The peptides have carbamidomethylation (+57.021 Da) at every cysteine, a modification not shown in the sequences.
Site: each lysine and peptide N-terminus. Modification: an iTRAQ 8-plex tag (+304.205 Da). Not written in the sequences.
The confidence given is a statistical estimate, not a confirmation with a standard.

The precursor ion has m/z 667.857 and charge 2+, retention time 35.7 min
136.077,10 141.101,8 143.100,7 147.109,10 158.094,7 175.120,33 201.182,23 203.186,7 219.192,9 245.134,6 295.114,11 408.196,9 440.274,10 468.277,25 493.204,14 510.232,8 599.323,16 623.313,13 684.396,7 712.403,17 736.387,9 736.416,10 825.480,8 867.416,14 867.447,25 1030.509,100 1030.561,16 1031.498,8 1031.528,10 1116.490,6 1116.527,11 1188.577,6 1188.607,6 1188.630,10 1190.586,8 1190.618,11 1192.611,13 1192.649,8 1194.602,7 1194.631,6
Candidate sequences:
  YMLLYGDR (almost certain)
Elemental formula: C54[13C]7H95N14[15N]O16S
Backbone bonds with an ion: 5 of 7
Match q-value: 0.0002
From protein: Contactin associated protein 1 (CNTNAP1, A0ABI7X5W1)
Residues: 99-106
Measured neutral mass: 1333.699 Da
Stretches of unproven order: Y5-D7
Matched peaks:
m/z 136.077: immonium Y
m/z 158.094: y1-NH3
m/z 175.120: y1
m/z 440.274: a1
m/z 468.277: b1
m/z 493.204: y4-NH3
m/z 510.232: y4
m/z 599.323: b2
m/z 623.313: y5
m/z 684.396: a3
m/z 712.403: b3
m/z 736.387: y6
m/z 825.480: b4
m/z 867.447: y7

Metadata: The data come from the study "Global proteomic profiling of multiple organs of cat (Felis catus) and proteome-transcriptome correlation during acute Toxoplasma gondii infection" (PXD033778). Sample organism: Felis catus. Sample details: time: 7 days post-infection. Proteolysis was carried out with trypsin. The data come from TripleTOF 5600.